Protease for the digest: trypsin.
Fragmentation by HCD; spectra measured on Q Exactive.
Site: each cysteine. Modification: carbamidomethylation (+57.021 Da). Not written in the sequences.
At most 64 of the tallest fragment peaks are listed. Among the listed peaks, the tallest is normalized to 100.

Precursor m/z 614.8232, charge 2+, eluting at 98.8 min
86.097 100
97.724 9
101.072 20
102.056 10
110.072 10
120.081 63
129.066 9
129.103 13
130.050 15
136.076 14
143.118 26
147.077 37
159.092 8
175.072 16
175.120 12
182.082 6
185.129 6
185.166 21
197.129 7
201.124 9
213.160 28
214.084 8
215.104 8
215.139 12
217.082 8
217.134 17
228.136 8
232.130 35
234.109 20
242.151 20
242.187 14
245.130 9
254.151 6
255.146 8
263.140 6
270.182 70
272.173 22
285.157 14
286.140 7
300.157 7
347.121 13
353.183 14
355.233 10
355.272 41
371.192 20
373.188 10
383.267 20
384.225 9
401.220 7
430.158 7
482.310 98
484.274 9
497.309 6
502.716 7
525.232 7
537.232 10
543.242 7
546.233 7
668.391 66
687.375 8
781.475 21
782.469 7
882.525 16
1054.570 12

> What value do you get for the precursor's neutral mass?
That works out to 1227.632 Da: (m/z − 1.00728) × 2.

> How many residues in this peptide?
11 amino acid residues.

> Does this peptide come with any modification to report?
None.

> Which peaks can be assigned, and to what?
| m/z | ion |
|---|---|
| 175.120 | y1 |
| 272.173 | y2 |
| 482.310 | y4 |
| 668.391 | y5 |
| 781.475 | y6 |
| 882.525 | y7 |
| 1054.570 | y9 |
| 175.072 | b2 |
| 347.121 | b4 |
| 255.146 | y2-NH3 |
| 214.084 | b3-H2O |
| 430.158 | b5-H2O |
| 543.242 | b6-H2O |
| 147.077 | a2 |
| 401.220 | int(TLW) |
| 86.097 | immonium L/I |
| 159.092 | immonium W |

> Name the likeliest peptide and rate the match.
SSGDTLWPLPR
How sure: 99%

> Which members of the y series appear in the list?
y1, y2, y4, y5, y6, y7 and y9.

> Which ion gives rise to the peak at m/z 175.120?
m/z 175.120 represents y1, namely the last residue (R), charge 1+.